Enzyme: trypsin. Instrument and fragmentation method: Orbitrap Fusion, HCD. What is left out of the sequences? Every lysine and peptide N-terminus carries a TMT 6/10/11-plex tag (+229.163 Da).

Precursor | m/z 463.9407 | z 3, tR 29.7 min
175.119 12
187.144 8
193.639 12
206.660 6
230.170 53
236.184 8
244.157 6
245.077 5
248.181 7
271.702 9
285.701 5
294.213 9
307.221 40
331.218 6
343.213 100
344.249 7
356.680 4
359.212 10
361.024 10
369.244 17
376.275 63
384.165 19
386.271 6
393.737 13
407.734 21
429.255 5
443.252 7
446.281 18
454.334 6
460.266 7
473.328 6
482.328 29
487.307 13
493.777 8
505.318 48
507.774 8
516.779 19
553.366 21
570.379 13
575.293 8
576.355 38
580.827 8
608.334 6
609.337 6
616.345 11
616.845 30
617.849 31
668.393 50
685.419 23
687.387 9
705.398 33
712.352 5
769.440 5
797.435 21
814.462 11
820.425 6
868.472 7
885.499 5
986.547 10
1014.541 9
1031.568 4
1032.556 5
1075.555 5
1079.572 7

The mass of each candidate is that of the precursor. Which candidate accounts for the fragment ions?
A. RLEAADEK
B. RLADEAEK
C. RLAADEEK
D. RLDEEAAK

Answer: B, RLADEAEK.

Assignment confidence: 0.99
Ions assigned: 376.275 y1, 505.318 y2, 576.355 y3, 705.398 y4, 820.425 y5, 386.271 b1, 193.639 b1^2, 285.701 b3^2, 685.419 b4, 343.213 b4^2, 814.462 b5, 407.734 b5^2, 885.499 b6, 443.252 b6^2, 1014.541 b7, 507.774 b7^2, 487.307 y2-H2O, 244.157 y2-H2O^2, 687.387 y4-H2O, 482.328 b2-NH3, 553.366 b3-NH3, 668.393 b4-NH3, 797.435 b5-NH3, 868.472 b6-NH3, 986.547 a7, 245.077 int(DE), 230.170 whole tag